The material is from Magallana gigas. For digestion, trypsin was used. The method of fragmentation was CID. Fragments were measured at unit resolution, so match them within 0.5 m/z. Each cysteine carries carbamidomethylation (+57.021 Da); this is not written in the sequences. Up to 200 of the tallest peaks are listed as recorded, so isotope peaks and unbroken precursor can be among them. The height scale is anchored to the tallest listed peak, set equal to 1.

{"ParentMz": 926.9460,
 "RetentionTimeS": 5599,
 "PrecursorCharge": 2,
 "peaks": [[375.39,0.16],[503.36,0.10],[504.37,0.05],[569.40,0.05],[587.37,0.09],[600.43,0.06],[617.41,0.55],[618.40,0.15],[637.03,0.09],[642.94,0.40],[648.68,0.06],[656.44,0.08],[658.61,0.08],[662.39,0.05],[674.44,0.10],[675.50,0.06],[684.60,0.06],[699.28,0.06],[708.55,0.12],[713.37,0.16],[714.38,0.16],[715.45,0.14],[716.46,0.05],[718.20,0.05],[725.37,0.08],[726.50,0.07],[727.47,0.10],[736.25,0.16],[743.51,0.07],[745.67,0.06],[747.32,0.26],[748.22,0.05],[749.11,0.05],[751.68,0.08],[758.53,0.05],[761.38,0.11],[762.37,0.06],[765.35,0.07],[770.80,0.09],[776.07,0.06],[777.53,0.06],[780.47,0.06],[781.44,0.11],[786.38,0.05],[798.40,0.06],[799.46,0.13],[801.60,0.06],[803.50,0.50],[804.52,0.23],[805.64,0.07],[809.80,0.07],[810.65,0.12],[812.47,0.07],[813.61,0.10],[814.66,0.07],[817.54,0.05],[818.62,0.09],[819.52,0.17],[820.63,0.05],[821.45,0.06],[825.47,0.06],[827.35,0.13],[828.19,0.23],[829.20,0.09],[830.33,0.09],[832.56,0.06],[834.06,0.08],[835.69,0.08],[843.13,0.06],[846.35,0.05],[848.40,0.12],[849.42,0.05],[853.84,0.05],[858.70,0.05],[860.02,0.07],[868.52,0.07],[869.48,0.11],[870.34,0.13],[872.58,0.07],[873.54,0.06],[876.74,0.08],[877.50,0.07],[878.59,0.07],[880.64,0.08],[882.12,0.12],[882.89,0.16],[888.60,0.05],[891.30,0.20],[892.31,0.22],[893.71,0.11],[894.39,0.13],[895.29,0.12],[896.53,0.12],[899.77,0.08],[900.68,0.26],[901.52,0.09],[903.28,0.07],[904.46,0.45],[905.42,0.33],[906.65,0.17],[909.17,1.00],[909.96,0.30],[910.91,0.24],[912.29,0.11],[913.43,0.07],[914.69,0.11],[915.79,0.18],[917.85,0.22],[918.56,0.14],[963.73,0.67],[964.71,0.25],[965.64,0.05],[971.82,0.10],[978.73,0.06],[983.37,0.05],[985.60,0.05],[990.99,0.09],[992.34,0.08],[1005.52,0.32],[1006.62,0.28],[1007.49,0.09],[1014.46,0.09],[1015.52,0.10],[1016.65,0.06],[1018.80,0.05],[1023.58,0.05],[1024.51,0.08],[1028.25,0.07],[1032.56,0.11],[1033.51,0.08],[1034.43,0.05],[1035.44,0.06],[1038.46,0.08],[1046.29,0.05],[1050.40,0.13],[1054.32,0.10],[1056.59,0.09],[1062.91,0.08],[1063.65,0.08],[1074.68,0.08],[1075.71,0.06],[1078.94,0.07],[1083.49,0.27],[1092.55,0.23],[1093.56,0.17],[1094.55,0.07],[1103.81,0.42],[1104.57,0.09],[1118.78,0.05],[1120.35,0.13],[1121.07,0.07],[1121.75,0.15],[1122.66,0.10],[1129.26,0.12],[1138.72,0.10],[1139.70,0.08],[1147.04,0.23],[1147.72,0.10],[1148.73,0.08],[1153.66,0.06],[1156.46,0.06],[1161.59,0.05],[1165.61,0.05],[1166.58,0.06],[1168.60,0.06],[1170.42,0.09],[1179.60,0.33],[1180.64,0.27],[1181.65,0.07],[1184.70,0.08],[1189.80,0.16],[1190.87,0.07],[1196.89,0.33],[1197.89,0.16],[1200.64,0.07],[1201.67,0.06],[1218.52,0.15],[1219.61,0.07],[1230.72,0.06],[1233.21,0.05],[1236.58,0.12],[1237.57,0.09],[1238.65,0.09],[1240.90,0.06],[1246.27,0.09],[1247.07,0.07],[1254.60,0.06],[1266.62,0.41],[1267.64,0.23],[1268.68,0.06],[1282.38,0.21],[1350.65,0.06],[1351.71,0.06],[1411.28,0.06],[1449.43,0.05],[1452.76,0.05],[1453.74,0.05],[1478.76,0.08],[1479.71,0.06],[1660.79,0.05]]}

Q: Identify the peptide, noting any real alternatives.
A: VVSDWSSSTTWNQSIR (almost certain)

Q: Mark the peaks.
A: y3 at 375.39 | y4 or y8++ at 503.36 | b5 at 587.37 | y5 at 617.41 | y5 M+1 at 618.40 | b6 at 674.44 | b7 at 761.38 | b7 M+1 at 762.37 | y6-NH3 at 786.38 | y6 at 803.50 | y6 M+1 at 804.52 | b8-H2O at 830.33 | b8 at 848.40 | b8 M+1 at 849.42 | y7 at 904.46 | y7 M+1 at 905.42 | p-H2O++ at 917.85 | y8 at 1005.52 | b10-H2O at 1032.56 | b10-H2O M+1 at 1033.51 | b10 at 1050.40 | y9 at 1092.55 | y9 M+1 at 1093.56 | y10-H2O at 1161.59 | y10 at 1179.60 | y10 M+1 at 1180.64 | b11-H2O at 1218.52 | b11-H2O M+1 at 1219.61 | b11 at 1236.58 | b11 M+1 at 1237.57 | y11 at 1266.62 | y11 M+1 at 1267.64 | b12 at 1350.65 | b12 M+1 at 1351.71 | y12 at 1452.76 | y12 M+1 at 1453.74 | b13 at 1478.76 | b13 M+1 at 1479.71 | b15-H2O at 1660.79